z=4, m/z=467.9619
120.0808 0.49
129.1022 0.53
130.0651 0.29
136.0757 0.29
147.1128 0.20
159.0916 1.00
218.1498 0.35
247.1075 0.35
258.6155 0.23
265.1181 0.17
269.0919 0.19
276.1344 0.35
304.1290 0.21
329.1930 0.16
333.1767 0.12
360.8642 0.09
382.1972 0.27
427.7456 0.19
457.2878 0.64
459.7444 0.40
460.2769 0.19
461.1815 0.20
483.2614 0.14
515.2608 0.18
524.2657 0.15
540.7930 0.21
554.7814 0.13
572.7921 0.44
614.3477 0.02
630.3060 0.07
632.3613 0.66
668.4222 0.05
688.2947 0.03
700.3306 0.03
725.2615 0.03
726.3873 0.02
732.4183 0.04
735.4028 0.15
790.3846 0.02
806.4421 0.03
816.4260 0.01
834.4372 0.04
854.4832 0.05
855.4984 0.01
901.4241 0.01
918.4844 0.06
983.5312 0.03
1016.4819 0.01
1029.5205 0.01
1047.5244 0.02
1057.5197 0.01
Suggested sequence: EYWMDPEGEM(ox)KPGRK (confidence 0.99)
Modifications: oxidation on M10 | Molecular formula: C81H121N21O26S2 | Matched intensity: 55% | Backbone bonds with an ion: 7 of 14 | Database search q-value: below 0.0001 | Observed mass: 1867.818 Da | Order not shown by the fragments: E1-M4, G8-E9, M10-K11, P12-R14
Fragment ions: {"y1-18": 129.10, "imm. Y": 136.08, "y1": 147.11, "imm. W": 159.09, "a2": 265.12, "y10^3": 382.20, "y8-64^2": 427.75, "y4": 457.29, "y8^2": 459.74, "b3-18": 461.18, "y9-18^2": 515.26, "y9^2": 524.27, "y10-64^2": 540.79, "y10^2": 572.79, "y11^2": 630.31, "y6-64": 668.42, "int PEGEM(ox)K": 688.29, "b5": 725.26, "y6": 732.42, "y8-64": 854.48, "y8": 918.48, "y9-64": 983.53, "y9-18": 1029.52, "y9": 1047.52}

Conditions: Organism(s): Homo sapiens. Recorded for this sample: strain: MDA-MB-231; material: cell lysate; extract: RNA pull-down with biotinylated antisense probe, on-bead tryptic digest. Peptides were produced with trypsin as the protease. How were the spectra acquired? On Orbitrap Exploris 480, using HCD.